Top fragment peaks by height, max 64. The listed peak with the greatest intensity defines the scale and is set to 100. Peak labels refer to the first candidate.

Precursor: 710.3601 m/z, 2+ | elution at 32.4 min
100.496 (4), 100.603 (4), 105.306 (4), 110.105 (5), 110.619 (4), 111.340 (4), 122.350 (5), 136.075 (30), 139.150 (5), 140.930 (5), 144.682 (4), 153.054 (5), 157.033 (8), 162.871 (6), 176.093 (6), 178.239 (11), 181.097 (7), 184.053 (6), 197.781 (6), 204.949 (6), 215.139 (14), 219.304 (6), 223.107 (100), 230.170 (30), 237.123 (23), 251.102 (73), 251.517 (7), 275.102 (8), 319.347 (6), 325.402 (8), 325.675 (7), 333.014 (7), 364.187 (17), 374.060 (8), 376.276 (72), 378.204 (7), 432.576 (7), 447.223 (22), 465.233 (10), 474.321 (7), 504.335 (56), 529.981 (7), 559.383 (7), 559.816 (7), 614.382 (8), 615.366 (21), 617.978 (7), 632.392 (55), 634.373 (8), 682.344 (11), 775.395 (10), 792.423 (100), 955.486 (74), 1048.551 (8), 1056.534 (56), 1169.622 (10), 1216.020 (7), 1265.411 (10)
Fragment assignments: 376.276 = y1 +K[+229.1629] | 504.335 = y2 +Q | 632.392 = y3 +Q | 792.423 = y4 +C[+57.0215] | 955.486 = y5 +Y | 1056.534 = y6 +T | 1169.622 = y7 +L | 251.102 = b2 +SY | 364.187 = b3 +L | 465.233 = b4 +T | 614.382 = y3-H2O | 615.366 = y3-NH3 | 775.395 = y4-NH3 | 447.223 = b4-H2O | 223.107 = a2 | 215.139 = internal-LT | 378.204 = internal-YLT | 136.075 = Y immonium | 230.170 = intact tag
Sequence: SYLTYC[+57.0215]QQK[+229.1629] - confident
Molecular formula: C60[13C]4H99N14[15N]O19S | Theoretical neutral mass: 1418.7067 Da | Backbone bonds with an ion: 7 of 8 | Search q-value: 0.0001 | From protein: Acrosin (CFI, A0ABI7ZBP8) | Residues: 98-106 | Species: Felis catus | Stretches of unproven order: S1-Y2

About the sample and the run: In terms of species, the sample is from Felis catus. Proteins were cut into peptides with trypsin. Instrument | Orbitrap Fusion Lumos.